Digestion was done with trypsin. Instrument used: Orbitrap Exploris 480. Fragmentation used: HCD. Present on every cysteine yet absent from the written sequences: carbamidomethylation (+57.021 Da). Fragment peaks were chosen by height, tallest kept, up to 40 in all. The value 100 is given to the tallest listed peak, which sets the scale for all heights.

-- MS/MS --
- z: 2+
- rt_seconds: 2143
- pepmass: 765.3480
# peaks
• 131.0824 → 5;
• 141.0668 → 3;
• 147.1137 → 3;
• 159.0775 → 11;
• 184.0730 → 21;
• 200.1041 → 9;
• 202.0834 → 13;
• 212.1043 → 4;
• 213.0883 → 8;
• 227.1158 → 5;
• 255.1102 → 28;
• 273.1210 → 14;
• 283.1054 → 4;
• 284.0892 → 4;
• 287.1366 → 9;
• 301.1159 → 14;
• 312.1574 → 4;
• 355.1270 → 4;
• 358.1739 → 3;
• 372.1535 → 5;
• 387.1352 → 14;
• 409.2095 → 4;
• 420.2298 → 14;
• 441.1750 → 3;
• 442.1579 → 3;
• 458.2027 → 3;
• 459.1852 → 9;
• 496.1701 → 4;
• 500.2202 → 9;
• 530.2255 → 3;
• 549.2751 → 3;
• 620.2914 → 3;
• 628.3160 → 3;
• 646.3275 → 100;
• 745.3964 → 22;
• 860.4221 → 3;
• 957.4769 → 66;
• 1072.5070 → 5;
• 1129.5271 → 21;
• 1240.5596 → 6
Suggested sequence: [Carbamyl]-ASAQGDPDVPECLK [0.85]
Theoretical neutral mass: 1528.6828 Da; Bonds covered: 11 of 13; Precursor neutral mass: 1528.681 Da; Residues whose order the peaks leave open: A1-S2, C12-L13
Identified fragments:
- 131.0824: internal SA-CO
- 141.0668: internal SA-H2O
- 147.1137: y1
- 159.0775: internal SA
- 184.0730: b2-H2O
- 200.1041: internal AQ
- 202.0834: b2
- 213.0883: internal DP
- 255.1102: b3-H2O
- 273.1210: b3
- 287.1366: internal SAQ
- 301.1159: internal QGD
- 312.1574: internal PDV
- 372.1535: internal AQGD
- 387.1352: internal PEC
- 409.2095: internal PDVP
- 420.2298: y3
- 441.1750: b5-NH3
- 458.2027: b5
- 500.2202: internal PECL
- 549.2751: y4
- 620.2914: y11-H2O(2+)
- 628.3160: y5-H2O
- 646.3275: y5
- 745.3964: y6
- 860.4221: y7
- 957.4769: y8
- 1072.5070: y9
- 1129.5271: y10
- 1240.5596: y11-NH3